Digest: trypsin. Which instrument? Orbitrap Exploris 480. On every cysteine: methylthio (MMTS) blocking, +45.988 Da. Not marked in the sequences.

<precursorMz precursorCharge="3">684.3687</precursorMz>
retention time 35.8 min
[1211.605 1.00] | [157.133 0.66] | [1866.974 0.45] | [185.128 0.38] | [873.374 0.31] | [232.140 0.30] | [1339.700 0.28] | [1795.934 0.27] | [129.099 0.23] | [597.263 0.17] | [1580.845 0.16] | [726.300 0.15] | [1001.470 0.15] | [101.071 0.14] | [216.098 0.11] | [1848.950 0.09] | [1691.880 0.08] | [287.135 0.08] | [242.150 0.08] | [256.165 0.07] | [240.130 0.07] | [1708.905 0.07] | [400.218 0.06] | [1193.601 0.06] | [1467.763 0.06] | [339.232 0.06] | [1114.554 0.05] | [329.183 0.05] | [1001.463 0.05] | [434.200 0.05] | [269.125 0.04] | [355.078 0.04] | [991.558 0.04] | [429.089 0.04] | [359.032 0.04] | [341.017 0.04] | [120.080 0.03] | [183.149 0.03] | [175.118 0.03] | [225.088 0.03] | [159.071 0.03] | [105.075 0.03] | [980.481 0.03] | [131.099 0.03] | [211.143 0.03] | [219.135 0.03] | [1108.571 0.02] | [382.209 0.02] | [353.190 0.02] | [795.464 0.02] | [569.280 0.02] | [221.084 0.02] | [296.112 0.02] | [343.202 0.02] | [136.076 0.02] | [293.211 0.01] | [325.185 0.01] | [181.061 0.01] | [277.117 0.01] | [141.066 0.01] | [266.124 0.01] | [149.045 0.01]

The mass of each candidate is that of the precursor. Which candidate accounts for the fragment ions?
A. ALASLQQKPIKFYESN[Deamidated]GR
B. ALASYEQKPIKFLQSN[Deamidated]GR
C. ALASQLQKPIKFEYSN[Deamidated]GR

(C)
The counts of b and y ions that match are 16 for A, 9 for B and 18 for C.

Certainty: confident, 98%
Explained peaks: {"y10": 1211.61, "a2": 157.13, "y16": 1866.97, "b2": 185.13, "y7": 873.37, "y2": 232.14, "y11": 1339.70, "y15": 1795.93, "y5": 597.26, "y13": 1580.85, "y6": 726.30, "y8": 1001.47, "Imm-Q": 101.07, "internal-SQ": 216.10, "y16-H2O": 1848.95, "y14-NH3": 1691.88, "internal-ASQ": 287.14, "internal-QL": 242.15, "b3": 256.17, "y14": 1708.91, "internal-LASQ": 400.22, "y10-H2O": 1193.60, "y12": 1467.76, "y9": 1114.55, "internal-SQL": 329.18, "y4": 434.20, "internal-ASQ-H2O": 269.13, "Imm-F": 120.08, "internal-PI-CO": 183.15, "y1": 175.12, "internal-PI": 211.14, "b4": 343.20, "Imm-Y": 136.08, "b4-H2O": 325.19, "internal-FE": 277.12}